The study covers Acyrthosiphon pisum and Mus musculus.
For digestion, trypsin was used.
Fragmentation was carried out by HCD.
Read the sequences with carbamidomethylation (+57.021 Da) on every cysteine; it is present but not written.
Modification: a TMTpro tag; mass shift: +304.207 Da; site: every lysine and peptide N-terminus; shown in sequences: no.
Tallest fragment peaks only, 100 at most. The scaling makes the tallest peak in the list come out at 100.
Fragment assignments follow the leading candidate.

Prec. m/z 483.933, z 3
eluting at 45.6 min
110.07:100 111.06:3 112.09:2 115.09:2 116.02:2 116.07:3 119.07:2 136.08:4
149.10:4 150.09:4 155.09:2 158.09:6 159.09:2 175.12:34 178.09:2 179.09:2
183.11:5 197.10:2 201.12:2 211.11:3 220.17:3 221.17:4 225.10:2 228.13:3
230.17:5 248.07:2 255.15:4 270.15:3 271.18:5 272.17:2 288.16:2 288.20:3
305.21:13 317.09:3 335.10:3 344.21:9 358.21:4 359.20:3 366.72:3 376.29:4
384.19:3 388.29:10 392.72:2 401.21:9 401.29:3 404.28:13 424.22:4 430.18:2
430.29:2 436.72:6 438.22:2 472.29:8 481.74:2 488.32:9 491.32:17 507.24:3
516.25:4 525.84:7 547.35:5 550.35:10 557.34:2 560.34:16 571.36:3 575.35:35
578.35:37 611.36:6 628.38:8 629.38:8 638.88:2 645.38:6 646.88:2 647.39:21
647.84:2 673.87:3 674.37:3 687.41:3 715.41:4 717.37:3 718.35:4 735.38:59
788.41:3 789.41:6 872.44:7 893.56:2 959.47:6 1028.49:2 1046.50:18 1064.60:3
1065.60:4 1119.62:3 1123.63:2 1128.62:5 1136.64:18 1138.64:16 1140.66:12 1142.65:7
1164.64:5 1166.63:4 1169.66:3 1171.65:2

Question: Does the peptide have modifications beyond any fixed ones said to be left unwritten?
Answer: None to report.

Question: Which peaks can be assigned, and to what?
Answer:
y1 +R: 175.12
y2 +L: 288.20
y3 +L: 401.29
y4 +S: 488.32
y5 +S: 575.35
y6 +C: 735.38
y7 +H: 872.44
y7++: 436.72
y8 +S: 959.47
y9 +S: 1046.50
b1 +V: 404.28
b2 +S: 491.32
b3 +S: 578.35
b4 +H: 715.41
b4++: 358.21
b5++ +C: 438.22
b6++ +S: 481.74
y1-NH3: 158.09
y2-NH3: 271.18
y5-H2O: 557.34
y6-H2O: 717.37
y6-NH3: 718.35
y9-H2O: 1028.49
b3-H2O: 560.34
b7-H2O++: 516.25
a1: 376.29
a3: 550.35
a4: 687.41
int SL-H2O: 183.11
int SH-CO: 197.10
int SL: 201.12
int SH: 225.10
int CS: 248.07
int SSL-H2O: 270.15
int SSL: 288.16
int CSS-H2O: 317.09
int CSS: 335.10
imm H: 110.07
imm R-NH3: 112.09
whole tag: 305.21

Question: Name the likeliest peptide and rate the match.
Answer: VSSHCSSLLR (99%)

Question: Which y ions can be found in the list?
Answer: y1, y2, y3, y4, y5, y6, y7, y8 and y9.

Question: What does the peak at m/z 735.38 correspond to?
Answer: Peak m/z 735.38 -> y6: the last 6 residues (CSSLLR), charge 1+.

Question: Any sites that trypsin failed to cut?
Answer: None present.